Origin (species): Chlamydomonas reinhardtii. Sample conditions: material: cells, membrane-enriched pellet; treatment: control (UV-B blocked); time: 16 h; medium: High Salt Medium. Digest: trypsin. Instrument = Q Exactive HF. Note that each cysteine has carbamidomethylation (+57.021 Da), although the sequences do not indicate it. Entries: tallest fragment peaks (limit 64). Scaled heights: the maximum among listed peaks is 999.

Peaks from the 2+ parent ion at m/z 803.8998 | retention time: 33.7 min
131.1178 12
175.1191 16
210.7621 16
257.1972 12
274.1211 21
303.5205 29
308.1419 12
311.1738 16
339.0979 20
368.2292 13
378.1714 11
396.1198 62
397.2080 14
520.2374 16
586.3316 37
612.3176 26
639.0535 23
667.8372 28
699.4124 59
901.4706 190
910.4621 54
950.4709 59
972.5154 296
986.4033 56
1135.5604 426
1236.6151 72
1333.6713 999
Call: LCPTYASDINSPLR, almost certain
Molecular formula: C69H111N19O23S
Bonds covered: 8 of 13
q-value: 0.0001
Order not fixed by the main ion series: L1-C2, S7-D8, N10-L13
Assigned peaks: y_1+ (175.1191) | b_2+ (274.1211) | y_3-NH3+ (368.2292) | int. PTYAS (520.2374) | y_5+ (586.3316) | y_6+ (699.4124) | y_8+ (901.4706) | y_9+ (972.5154) | y_10+ (1135.5604) | y_11+ (1236.6151) | y_12+ (1333.6713)